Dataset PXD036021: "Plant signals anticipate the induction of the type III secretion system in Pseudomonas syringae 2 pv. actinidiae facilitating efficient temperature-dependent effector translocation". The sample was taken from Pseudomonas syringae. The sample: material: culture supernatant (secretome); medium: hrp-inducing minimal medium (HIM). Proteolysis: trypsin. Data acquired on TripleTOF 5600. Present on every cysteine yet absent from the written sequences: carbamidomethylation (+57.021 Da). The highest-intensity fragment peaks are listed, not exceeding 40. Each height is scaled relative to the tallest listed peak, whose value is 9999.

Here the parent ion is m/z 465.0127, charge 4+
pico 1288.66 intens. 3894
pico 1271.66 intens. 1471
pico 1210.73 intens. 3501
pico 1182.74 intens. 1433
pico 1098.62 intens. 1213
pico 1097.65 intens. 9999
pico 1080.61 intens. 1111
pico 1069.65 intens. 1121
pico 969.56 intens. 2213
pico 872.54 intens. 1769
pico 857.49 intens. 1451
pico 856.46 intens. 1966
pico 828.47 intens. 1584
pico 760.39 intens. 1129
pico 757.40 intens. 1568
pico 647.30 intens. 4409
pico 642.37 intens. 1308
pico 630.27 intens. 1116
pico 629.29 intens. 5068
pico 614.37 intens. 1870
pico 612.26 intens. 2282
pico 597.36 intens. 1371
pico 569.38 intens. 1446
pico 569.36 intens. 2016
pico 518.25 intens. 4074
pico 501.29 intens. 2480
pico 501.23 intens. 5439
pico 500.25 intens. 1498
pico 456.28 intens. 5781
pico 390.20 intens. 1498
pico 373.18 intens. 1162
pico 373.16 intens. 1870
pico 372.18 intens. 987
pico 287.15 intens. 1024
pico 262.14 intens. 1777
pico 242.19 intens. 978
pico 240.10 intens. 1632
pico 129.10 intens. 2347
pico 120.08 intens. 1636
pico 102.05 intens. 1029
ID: KIVDLFRPQIEQQDK
How sure: very high, 99%
Also possible: none
PTMs: none | Intensity explained: 74% | Taxon: Pseudomonas syringae | Precursor neutral mass: 1856.022 Da
Identified fragments: 102.05 (E immonium); 120.08 (F immonium); 129.10 (y1-H2O); 242.19 (b2); 262.14 (y2); 372.18 (y3-H2O); 373.18 (y3-NH3); 390.20 (y3); 456.28 (b4); 500.25 (y4-H2O); 501.23 (y4-NH3); 518.25 (y4); 569.36 (b5); 597.36 (b10-NH3++); 629.29 (y5-H2O); 630.27 (y5-NH3); 647.30 (y5); 760.39 (y6); 856.46 (y14-NH3++); 872.54 (b7); 1069.65 (a9); 1080.61 (b9-NH3); 1097.65 (b9); 1210.73 (b10); 1271.66 (y10-NH3); 1288.66 (y10)